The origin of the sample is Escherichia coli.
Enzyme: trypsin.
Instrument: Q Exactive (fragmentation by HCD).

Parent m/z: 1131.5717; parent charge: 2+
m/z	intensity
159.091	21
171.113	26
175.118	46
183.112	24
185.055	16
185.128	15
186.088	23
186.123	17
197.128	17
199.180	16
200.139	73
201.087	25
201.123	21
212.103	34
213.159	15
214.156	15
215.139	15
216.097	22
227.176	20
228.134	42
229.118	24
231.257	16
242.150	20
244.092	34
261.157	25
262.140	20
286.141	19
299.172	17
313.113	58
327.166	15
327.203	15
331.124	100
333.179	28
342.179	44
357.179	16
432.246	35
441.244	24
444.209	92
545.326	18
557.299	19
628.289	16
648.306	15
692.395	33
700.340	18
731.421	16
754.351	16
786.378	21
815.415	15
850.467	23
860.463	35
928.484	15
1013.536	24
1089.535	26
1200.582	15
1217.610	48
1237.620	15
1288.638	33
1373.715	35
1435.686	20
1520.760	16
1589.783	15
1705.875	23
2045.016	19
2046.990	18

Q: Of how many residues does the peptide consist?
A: It has 21 residues.

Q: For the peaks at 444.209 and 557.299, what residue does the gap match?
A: The interval measures 113.090 and matches leucine or isoleucine (L/I), residue mass 113.084.

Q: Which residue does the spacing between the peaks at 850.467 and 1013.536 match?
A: The difference is 163.069, which corresponds to tyrosine (Y), residue mass 163.063.

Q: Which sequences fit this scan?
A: DSQLIGQFGVGFYSAFIVADK
Chance of being right: 99%
Not ruled out: none

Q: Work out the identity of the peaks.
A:
mz,ion
185.055,b(2)-H2O
262.140,y(2)
286.141,int VAD
299.172,int IGQ
313.113,b(3)-H2O
331.124,b(3)
333.179,y(3)
432.246,y(4)
444.209,b(4)
545.326,y(5)
557.299,b(5)
692.395,y(6)
850.467,y(8)
1013.536,y(9)
1200.582,y(11)-NH3
1217.610,y(11)
1373.715,y(13)
1520.760,y(14)
1705.875,y(16)

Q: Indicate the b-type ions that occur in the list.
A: b3, b4 and b5.

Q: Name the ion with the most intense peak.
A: m/z 331.124 is assigned as b(3), that is, the first 3 residues (DSQ), charge 1+.